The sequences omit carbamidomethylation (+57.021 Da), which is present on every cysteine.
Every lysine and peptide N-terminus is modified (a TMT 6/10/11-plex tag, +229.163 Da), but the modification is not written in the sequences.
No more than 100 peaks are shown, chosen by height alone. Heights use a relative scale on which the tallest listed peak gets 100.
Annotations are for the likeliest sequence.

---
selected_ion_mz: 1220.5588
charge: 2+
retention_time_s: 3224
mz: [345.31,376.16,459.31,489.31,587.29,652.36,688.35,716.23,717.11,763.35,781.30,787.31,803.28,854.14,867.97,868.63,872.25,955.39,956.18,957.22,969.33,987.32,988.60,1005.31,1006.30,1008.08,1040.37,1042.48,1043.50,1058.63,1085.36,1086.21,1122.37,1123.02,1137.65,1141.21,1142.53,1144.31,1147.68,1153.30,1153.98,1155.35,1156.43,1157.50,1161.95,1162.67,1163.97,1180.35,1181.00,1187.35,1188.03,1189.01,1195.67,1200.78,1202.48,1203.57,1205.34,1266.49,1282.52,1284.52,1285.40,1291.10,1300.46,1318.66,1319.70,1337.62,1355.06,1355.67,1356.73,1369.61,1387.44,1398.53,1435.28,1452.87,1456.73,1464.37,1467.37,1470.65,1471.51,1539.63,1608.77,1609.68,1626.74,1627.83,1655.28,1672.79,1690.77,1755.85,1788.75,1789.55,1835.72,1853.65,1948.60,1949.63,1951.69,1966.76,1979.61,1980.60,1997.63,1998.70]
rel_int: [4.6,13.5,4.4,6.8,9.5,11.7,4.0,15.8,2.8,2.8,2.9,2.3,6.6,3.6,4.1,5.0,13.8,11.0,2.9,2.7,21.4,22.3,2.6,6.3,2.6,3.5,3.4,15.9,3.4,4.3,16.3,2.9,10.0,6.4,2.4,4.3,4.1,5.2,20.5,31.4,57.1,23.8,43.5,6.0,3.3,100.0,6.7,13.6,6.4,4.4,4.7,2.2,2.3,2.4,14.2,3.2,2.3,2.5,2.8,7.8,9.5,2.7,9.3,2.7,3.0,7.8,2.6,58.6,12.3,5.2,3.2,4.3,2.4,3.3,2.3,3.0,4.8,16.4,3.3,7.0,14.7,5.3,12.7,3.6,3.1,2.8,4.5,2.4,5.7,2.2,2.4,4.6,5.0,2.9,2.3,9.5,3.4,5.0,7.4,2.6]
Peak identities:
y1 376.16
b2 459.31
y2 489.31
b3 587.29
y3 652.36
a4 688.35
b4 716.23
b4+i 717.11
y4-H2O 763.35
y4 781.30
b5 803.28
b6-H3PO4 872.25
y6 955.39
b7-H3PO4 987.32
y7 1042.48
y7+i 1043.50
b7 1085.36
b7+i 1086.21
y8-H2O 1137.65
b8 1156.43
b8+i 1157.50
b9-H3PO4 1187.35
y9 1284.52
b9 1285.40
b10-H3PO4 1300.46
y10-H2O 1337.62
y10 1355.67
y10+i 1356.73
b11-H3PO4 1387.44
b10 1398.53
y11 1470.65
y11+i 1471.51
y12-H3PO4 1539.63
y13-H3PO4 1626.74
y13-H3PO4+i 1627.83
b14-H3PO4 1690.77
y14-H3PO4 1755.85
b14 1788.75
y14-H2O 1835.72
b15-H3PO4 1853.65
b15 1951.69
b16-H3PO4 1966.76
What it could be:
1) DNQESS(ph)DAELSSSEYIK (confidence 95%)
2) DNQES(ph)SDAELSSSEYIK (confidence 5%)
Localization is not certain.
Modified residues: phosphorylation on S6
Monoisotopic mass: 2439.1096 Da
Precursor error: -2.7 ppm
Matched intensity: 46%
Cleavages seen: 14 of 16
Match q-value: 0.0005
Source protein: Chromosome alignment-maintaining phosphoprotein 1 (CHAMP1, Q96JM3)
Protein positions: 622-638
Organism: Homo sapiens
Stretches of unproven order: D1-N2

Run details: The specimen is from Homo sapiens. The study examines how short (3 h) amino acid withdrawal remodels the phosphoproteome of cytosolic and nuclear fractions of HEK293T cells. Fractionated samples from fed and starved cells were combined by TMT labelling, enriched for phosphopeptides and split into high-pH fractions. The sample: strain: HEK293T; material: cells; extract: phosphopeptide enrichment (Fe-NTA); fraction: 2. The digesting enzyme was trypsin. Note that the data were acquired on Orbitrap Fusion Lumos with CID fragmentation. Fragments were measured at unit resolution, so match them within 0.5 m/z.